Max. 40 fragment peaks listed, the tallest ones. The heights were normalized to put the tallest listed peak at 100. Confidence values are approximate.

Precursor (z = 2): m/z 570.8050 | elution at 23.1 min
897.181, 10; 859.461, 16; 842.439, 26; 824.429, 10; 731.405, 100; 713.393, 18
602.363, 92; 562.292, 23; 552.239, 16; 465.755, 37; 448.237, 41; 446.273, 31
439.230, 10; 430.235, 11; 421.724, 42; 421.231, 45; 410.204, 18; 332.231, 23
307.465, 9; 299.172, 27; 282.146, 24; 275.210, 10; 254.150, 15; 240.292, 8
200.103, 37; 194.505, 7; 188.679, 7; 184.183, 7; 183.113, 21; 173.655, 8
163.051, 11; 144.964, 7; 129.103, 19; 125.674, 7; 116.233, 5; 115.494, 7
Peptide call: [Gln->pyro-Glu]-QVAQEGVNGKK
Confidence in the match: 99%
Elemental formula: C48H81N15O17
Mass error: +1.7 ppm
Backbone bonds with an ion: 7 of 10
Taxon: Streptococcus pneumoniae
Precursor neutral mass: 1139.595 Da
Residues the ladder does not order: Q1-V2, G6-V7
Fragment matches: 129.10 is y1-H2O | 183.11 is a2 | 200.10 is AQ internal | 254.15 is a3 | 275.21 is y2 | 282.15 is b3 | 299.17 is VAQ internal | 332.23 is y3 | 410.20 is b4 | 421.23 is y8-H2O 2+ | 421.72 is y8-NH3 2+ | 430.24 is y8 2+ | 446.27 is y4 | 465.76 is y9 2+ | 562.29 is parent-NH3 2+ | 602.36 is y6 | 713.39 is y7-H2O | 731.41 is y7 | 842.44 is y8-NH3 | 859.46 is y8

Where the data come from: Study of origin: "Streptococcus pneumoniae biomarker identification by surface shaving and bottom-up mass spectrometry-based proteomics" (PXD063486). In terms of species, the sample is from Streptococcus pneumoniae. Cells grown 18 h on Columbia blood agar, washed in PBS, immobilised in LPI flow cells, surface-shaved with trypsin 20 min, overnight digestion, desalted; nanoLC C18, 90 min gradient, Orbitrap DDA HCD, label-free quantification. The sample: strain: CCUG 17113; material: intact cells (surface-shaved peptides); medium: Columbia agar with 5% horse blood; time: 18 h (stationary phase); extract: trypsin surface shaving; method: Orbitrap Fusion Lumos, DDA. enzyme=trypsin.